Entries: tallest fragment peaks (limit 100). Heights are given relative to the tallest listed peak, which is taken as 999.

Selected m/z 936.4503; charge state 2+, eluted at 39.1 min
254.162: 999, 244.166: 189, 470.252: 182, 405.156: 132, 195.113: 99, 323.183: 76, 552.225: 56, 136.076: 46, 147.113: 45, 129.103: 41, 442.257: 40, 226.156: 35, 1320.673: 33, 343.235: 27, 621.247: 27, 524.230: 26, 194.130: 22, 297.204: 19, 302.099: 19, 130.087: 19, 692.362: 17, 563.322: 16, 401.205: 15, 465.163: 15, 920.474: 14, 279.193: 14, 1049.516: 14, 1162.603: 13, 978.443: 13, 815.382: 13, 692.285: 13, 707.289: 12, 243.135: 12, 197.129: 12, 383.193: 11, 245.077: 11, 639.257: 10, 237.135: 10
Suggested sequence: RPC(triox)FSALELDEGYVPK
Match confidence: good, 85%
Formula: C82H126N20O28S
Calculated monoisotopic mass: 1870.8771 Da
Mass error: +4.8 ppm
Explained intensity: 79%
Species: Equus caballus
Marked peaks: y1 (147.113), y2 (244.166), y3 (343.235), y5 (563.322), y6 (692.362), y8 (920.474), y9 (1049.516), y10 (1162.603), y12 (1320.673), b2 (254.162), b3 (405.156), b4 (552.225), b5 (639.257), y1-H2O (129.103), y1-NH3 (130.087), y2-H2O (226.156), b2-NH3 (237.135), b5-H2O (621.247), b6-H2O (692.285), a4 (524.230), int VP (197.129), int LE (243.135), int DE (245.077), int DEG (302.099), int SALE (401.205), int DEGY (465.163), immonium Y (136.076)

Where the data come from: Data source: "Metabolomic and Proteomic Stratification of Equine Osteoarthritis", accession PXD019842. Species sampled: Equus caballus. Cleaved with trypsin. Spectra from Q Exactive.